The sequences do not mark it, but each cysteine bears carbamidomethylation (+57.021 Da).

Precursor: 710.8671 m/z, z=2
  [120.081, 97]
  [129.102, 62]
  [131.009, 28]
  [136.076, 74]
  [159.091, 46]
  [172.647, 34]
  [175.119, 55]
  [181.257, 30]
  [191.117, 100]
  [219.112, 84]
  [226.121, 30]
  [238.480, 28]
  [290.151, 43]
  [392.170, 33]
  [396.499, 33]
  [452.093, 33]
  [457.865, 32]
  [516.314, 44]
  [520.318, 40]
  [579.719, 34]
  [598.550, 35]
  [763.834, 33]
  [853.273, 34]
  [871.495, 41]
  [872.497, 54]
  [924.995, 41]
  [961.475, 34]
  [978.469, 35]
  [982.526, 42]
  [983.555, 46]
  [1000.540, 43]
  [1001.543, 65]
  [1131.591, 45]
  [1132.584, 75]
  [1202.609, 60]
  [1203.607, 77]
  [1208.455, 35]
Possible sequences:
- AFAMT[Formyl]NQILVER (0.90)
Calculated mass: 1419.7180 Da
Precursor mass error: +1.1 ppm
Cleavages seen: 6 of 11
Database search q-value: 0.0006
Fragment annotation:
120.081,immonium F
175.119,y1
191.117,a2
219.112,b2
290.151,b3
516.314,y4
871.495,y7
982.526,y8-H2O
1000.540,y8
1131.591,y9
1202.609,y10
1203.607,y10 iso1

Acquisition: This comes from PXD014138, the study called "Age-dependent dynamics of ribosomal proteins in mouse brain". The analysed material came from Mus musculus. Sample details: strain: CD-1 IGS. The protease used was trypsin. The instrument used was Orbitrap Fusion.